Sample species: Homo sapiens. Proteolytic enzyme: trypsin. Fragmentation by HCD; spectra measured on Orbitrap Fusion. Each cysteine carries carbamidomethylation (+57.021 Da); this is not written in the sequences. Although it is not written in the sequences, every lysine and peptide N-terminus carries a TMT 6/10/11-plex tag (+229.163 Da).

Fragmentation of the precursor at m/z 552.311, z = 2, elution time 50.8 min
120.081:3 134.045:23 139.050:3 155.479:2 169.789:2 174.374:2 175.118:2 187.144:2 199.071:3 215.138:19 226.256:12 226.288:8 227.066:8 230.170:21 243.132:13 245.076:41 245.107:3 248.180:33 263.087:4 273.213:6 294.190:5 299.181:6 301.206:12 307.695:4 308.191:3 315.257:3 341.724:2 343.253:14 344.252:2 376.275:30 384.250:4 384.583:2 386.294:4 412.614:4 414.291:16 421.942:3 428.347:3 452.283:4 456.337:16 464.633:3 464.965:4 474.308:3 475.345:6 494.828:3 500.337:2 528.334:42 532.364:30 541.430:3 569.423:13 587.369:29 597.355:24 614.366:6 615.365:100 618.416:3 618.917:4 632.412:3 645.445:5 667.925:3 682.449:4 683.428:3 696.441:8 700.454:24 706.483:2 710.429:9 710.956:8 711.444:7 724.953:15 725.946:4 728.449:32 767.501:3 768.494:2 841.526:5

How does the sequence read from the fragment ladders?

At charge 2+, a precursor m/z of 552.311 gives a neutral mass of 1102.607 Da.

b ladder, read from the N-terminal end, beginning with a proton (1.007):
b1 301.206: +300.199 = A with the terminal +229.16
b2 414.291: +113.085 = L/I
b3 528.334: +114.043 = N
b4 615.365: +87.031 = S
b5 728.449: +113.084 = L/I
b6 841.526: +113.077 = L/I
Delta (MH+ - H2O - last b): 244.08 = possibly D + E, or M(+15.99) + P

So far the sequence reads ALNSLL(244.08 Da), with masses in place of the unread parts. Read L as L or I.

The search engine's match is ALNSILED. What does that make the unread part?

- ED: calculated 244.070, observed 244.08
The whole peptide comes to 1102.607 Da, against 1102.607 measured.

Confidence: confident
Fragment matches: y1 at 134.045, internal LE-CO at 215.138, whole tag at 230.170, internal LE at 243.132, y2-H2O at 245.076, y2 at 263.087, a1 at 273.213, b1 at 301.206, a2 at 386.294, b2 at 414.291, a3 at 500.337, b3 at 528.334, a4 at 587.369, b4-H2O at 597.355, b4 at 615.365, a5 at 700.454, b5 at 728.449, b6 at 841.526